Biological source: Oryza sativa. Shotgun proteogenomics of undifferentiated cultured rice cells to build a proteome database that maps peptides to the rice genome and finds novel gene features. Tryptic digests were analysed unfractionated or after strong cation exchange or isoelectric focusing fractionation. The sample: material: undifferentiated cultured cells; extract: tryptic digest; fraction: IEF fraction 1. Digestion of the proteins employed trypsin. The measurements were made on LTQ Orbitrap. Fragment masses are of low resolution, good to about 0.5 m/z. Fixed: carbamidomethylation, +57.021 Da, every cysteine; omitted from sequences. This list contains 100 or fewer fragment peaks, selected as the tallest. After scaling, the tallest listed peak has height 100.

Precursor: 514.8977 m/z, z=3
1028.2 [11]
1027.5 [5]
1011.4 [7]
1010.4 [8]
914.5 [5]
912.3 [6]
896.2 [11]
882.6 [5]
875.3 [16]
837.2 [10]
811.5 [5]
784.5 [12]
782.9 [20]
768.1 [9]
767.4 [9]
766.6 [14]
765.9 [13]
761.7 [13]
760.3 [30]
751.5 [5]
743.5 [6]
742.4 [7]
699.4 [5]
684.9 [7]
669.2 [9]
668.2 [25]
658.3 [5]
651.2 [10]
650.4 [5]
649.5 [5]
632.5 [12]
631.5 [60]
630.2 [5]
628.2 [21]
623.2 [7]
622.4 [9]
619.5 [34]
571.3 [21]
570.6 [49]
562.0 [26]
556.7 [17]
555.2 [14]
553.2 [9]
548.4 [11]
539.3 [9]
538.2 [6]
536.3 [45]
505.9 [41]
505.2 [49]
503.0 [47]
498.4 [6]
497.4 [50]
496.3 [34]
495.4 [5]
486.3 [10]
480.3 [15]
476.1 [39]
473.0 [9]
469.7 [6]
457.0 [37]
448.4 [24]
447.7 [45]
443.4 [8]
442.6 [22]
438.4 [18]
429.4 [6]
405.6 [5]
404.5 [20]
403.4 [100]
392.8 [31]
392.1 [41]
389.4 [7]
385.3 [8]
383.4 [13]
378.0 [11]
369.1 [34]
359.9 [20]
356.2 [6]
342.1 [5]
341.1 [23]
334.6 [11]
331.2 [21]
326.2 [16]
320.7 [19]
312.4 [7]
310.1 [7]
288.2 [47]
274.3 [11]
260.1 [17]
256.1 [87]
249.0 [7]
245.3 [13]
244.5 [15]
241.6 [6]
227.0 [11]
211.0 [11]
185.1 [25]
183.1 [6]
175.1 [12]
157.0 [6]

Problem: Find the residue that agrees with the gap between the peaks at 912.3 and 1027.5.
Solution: The residue matching the gap of 115.2 is aspartate (D), residue mass 115.0.

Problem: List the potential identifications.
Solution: QHECLDEDIDLR, probability 99%

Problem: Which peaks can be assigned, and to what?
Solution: 157.0 y1-18, 175.1 y1, 249.0 b2-17, 288.2 y2, 383.4 b6-18(2+), 385.3 y3-18, 392.1 b6(2+), 403.4 y3, 404.5 y3 isotope, 438.4 y7(2+), 447.7 b7-18(2+), 457.0 b7(2+), 538.2 b4-17, 555.2 b4, 562.0 b9-18(2+), 570.6 b9(2+), 628.2 b10(2+), 631.5 y5, 632.5 y5 isotope, 650.4 b5-18, 651.2 b5-17, 668.2 b5, 669.2 b5 isotope, 684.9 b11(2+), 742.4 y6-18, 760.3 y6, 875.3 y7, 912.3 b7, 1010.4 b8-17, 1027.5 b8

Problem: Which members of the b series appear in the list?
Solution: b4, b5, b6, b7, b8, b9, b10 and b11.

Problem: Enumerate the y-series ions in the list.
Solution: y1, y2, y3, y5, y6 and y7.

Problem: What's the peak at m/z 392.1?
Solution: The ion at m/z 392.1 is b6(2+), corresponding to the first 6 residues (QHECLD), charge 2+.

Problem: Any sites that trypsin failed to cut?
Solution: No, none.